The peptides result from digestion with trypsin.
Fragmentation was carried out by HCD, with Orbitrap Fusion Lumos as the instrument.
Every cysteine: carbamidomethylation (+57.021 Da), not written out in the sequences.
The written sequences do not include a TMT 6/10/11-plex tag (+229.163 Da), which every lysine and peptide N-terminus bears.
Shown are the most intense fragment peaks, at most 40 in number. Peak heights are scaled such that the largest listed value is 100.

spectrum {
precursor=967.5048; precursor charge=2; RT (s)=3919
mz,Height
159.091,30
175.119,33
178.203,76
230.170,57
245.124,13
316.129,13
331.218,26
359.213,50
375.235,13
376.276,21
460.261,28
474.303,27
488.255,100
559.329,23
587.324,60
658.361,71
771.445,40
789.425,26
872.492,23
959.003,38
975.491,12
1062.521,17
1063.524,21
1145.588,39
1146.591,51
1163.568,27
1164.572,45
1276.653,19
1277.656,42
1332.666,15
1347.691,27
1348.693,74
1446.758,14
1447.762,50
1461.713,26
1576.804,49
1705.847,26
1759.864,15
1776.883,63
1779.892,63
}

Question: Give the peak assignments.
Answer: b2 at 488.255 | b4 at 658.361 | b3 at 587.324 | intact tag at 230.170 | b9+i at 1146.591 | b1 at 359.213 | b5 at 771.445 | b9 at 1145.588 | y1 at 175.119 | imm(W) at 159.091 | a2 at 460.261 | y10 at 1163.568 | y12 at 1347.691 | y4 at 474.303 | a1 at 331.218 | y6 at 789.425 | b6 at 872.492 | a3 at 559.329 | y9+i at 1063.524 | y11 at 1276.653 | y9 at 1062.521 | y13 at 1446.758 | y2-NH3 at 245.124 | y3 at 375.235 | int(EW) at 316.129 | y8 at 975.491

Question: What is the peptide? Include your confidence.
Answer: EEVALTSGEWEVLSR (0.99)

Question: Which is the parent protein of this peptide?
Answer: Dipeptidyl peptidase 9 (Dpp9, Q8BVG4), residues 484 to 498.